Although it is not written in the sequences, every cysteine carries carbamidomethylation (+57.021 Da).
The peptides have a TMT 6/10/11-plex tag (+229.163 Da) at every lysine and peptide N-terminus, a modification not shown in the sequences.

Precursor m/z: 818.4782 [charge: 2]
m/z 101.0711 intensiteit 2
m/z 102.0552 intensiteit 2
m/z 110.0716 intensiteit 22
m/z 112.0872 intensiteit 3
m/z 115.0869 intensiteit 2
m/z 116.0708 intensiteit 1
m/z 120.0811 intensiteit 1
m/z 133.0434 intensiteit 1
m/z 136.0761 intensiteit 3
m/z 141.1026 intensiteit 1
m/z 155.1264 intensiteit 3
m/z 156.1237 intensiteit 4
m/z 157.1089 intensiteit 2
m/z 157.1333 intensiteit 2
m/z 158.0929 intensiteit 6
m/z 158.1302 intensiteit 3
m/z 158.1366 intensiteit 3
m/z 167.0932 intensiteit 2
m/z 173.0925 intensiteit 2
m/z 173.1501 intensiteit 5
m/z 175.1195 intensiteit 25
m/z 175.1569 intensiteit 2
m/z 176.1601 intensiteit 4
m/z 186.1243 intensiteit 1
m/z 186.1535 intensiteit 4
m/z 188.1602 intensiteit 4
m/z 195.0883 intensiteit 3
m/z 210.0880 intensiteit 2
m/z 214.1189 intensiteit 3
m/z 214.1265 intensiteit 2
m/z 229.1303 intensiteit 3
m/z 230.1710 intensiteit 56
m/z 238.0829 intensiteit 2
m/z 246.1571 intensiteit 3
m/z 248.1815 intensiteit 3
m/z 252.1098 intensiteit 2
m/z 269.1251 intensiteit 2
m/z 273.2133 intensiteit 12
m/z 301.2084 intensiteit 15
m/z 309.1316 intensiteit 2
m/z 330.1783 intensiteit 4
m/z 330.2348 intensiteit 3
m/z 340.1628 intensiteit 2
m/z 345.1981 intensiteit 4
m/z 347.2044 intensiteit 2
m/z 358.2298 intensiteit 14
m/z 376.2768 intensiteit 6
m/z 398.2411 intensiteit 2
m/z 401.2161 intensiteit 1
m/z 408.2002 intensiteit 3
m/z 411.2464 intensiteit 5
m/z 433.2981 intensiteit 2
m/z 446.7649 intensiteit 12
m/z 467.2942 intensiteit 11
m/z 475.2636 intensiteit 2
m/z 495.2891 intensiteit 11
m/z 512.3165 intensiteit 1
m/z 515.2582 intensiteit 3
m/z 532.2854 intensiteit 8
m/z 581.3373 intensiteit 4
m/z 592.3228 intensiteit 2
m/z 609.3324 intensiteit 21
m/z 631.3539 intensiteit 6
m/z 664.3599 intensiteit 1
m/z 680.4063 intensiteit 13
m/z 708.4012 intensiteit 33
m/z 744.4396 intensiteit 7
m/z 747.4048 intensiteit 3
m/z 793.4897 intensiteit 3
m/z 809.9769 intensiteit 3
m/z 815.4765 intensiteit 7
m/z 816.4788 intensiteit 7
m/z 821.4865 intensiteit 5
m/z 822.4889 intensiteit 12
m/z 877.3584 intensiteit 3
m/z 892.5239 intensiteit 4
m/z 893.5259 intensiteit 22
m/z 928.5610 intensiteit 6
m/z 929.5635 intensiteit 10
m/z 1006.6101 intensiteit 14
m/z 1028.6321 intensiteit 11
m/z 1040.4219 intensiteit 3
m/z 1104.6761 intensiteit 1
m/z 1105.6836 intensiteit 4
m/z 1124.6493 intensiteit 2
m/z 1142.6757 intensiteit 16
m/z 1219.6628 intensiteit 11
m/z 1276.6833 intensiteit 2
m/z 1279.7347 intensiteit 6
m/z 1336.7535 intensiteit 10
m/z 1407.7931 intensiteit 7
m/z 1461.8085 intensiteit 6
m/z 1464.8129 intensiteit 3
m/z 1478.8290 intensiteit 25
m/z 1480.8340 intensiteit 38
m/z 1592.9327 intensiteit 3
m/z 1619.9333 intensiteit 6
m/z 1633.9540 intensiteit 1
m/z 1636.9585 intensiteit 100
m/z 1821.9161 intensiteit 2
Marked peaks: 230.1710 = intact tag, 708.4012 = b5, 175.1195 = y1, 110.0716 = imm H, 609.3324 = b4, 301.2084 = b1, 358.2298 = b2, 680.4063 = a5, 446.7649 = b7(2+), 273.2133 = a1, 467.2942 = a3, 495.2891 = b3, 532.2854 = y6, 816.4788 = y9 M+1, 815.4765 = y9, 744.4396 = y8, 928.5610 = y10, 631.3539 = y7, 158.0929 = y1-NH3, 821.4865 = b6, 892.5239 = b7, 581.3373 = a4, 330.1783 = y3-NH3, 330.2348 = a2, 112.0872 = imm R-NH3, 229.1303 = y2-NH3, 793.4897 = a6, 214.1189 = int VGG, 246.1571 = y2, 515.2582 = y6-NH3, 408.2002 = int GHNV, 309.1316 = int GHN, 475.2636 = y5, 1124.6493 = y12-NH3, 398.2411 = int NVIA, 347.2044 = y3, 157.1089 = y1-H2O, 401.2161 = y4-NH3, 1104.6761 = b9
Best hit: AGHNVIALVGGATAR
Probability: 99%
Next best: none close
Modifications: only the fixed ones
Bonds covered: 13 of 14
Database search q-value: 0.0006
Protein: Tyrosine--tRNA ligase, mitochondrial (YARS2, Q9Y2Z4)
Protein positions: 104-118
Species: Homo sapiens
Order not shown by the fragments: G11-A12

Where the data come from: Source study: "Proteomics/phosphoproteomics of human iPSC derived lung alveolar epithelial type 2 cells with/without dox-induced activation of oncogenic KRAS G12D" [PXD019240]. The material is from Homo sapiens. Experimental condition: strain: iPSC line with NKX2-1 GFP and SFTPC tdTomato reporters; material: iPSC-derived alveolar epithelial type 2 cells; genotype: doxycycline-inducible KRAS G12D in AAVS1; extract: whole proteome; tmt mix: doxycycline vs vehicle. Proteolysis was carried out with trypsin. These spectra were measured on Q Exactive HF-X. These are deconvoluted peaks, so an ion of higher charge, the precursor included, can appear at its 1+ m/z.